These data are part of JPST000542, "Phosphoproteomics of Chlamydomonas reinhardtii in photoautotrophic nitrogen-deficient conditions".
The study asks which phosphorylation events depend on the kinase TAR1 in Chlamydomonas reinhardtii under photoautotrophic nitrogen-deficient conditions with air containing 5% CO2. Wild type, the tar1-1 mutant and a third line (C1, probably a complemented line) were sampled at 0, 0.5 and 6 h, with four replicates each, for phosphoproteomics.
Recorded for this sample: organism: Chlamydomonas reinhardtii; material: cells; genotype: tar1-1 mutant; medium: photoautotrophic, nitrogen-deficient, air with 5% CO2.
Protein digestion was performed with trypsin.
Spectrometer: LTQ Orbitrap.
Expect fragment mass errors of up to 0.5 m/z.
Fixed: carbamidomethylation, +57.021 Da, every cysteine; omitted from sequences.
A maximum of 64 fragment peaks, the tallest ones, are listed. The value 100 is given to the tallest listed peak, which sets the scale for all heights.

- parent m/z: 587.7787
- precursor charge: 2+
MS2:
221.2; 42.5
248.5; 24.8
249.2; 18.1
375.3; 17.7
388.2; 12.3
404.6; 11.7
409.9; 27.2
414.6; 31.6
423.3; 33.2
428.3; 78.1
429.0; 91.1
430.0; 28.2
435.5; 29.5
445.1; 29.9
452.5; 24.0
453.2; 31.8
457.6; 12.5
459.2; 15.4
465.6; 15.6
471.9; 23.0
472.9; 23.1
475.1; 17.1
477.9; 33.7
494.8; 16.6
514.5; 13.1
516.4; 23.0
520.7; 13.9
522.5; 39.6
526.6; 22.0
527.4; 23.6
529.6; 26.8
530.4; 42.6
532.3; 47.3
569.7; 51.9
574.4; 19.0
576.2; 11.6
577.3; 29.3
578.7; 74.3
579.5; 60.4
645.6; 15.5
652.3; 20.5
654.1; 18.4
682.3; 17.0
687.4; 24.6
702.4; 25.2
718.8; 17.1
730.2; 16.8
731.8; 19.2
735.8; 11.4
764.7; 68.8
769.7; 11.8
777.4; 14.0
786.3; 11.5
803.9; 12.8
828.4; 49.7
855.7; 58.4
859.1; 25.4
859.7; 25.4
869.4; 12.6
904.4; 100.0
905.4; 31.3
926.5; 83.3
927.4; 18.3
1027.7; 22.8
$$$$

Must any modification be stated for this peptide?
Yes, it bears phosphorylation on S4.

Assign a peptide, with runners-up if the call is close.
  TFGS[+79.9663]GLSQVAK, firm, 99%

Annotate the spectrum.
y9	926.5
p-H2O++	578.7
y9-H3PO4	828.4
y5	532.3
b5	530.4
a2	221.2
a4 or y4	445.1
y8++	435.5
y7	702.4
y9 M+1	927.4
b2	249.2
b4-H3PO4	375.3
b7	730.2
y8	869.4